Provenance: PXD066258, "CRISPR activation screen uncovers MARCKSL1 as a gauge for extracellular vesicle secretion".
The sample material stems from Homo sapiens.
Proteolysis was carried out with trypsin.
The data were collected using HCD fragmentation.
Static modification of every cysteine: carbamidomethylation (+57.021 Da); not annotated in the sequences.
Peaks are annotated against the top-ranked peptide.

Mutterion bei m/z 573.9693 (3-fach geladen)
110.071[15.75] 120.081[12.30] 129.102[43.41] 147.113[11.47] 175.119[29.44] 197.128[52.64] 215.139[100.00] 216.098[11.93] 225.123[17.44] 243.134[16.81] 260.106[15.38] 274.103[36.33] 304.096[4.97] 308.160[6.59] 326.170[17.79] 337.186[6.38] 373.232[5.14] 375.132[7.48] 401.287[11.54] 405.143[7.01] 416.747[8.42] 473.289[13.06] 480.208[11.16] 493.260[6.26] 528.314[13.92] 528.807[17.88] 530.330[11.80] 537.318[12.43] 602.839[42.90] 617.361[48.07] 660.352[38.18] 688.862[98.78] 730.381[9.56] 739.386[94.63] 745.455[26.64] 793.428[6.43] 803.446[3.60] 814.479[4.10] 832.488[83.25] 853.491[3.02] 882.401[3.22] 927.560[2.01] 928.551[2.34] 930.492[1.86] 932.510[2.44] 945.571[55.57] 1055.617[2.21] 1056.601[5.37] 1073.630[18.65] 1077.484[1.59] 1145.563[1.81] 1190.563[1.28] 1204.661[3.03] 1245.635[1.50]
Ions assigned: y1 = 175.119; y3 = 401.287; y4 = 530.330; y5 = 617.361; y6 = 745.455; y6++ = 373.232; y7 = 832.488; y7++ = 416.747; y8 = 945.571; y8++ = 473.289; y9 = 1073.630; y9++ = 537.318; y10 = 1204.661; y10++ = 602.839; y11++ = 660.352; y12++ = 688.862; y13++ = 739.386; y13+++ = 493.260; b2 = 243.134; b11 = 1190.563; y7-H2O = 814.479; y8-H2O = 927.560; y8-NH3 = 928.551; y9-H2O = 1055.617; y9-NH3 = 1056.601; y9-H2O++ = 528.314; y9-NH3++ = 528.807; y13-H2O++ = 730.381; b2-H2O = 225.123; b3-H2O = 326.170; a2 = 215.139; MQ internal = 260.106; TGD internal = 274.103; GDM internal = 304.096; DMQ internal = 375.132; TGDM internal = 405.143
Candidate sequences: {"ELTGDMQLSKSEILR": 0.99}
Mods: none; Theoretical neutral mass: 1718.8873 Da; Mass error: -0.7 ppm; Cleavages seen: 12 of 14; Protein: Activating signal cointegrator 1 complex subunit 3 (ASCC3, Q8N3C0); Location: 563-577; Taxon: Homo sapiens